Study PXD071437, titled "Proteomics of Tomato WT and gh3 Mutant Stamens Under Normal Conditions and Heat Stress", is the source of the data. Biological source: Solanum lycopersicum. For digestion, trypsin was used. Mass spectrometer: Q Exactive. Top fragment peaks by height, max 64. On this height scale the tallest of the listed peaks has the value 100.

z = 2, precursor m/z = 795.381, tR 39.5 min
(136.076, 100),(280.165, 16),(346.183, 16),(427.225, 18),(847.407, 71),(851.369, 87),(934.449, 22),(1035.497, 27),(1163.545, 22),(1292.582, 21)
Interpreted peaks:
280.17  b3-H2O+
427.23  b4+
847.41  y8+
934.45  y9+
1035.50  y10+
1163.55  y11+
1292.58  y12+
Ranked matches:
1) SPLEQTSPAVASSC[Carbamidomethyl]R (90%)
PTMs: carbamidomethylation on C14
Molecular formula: C64H108N20O25S
Explained intensity: 49%
Backbone bonds with an ion: 5 of 14
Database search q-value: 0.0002
Protein's organism: Solanum lycopersicum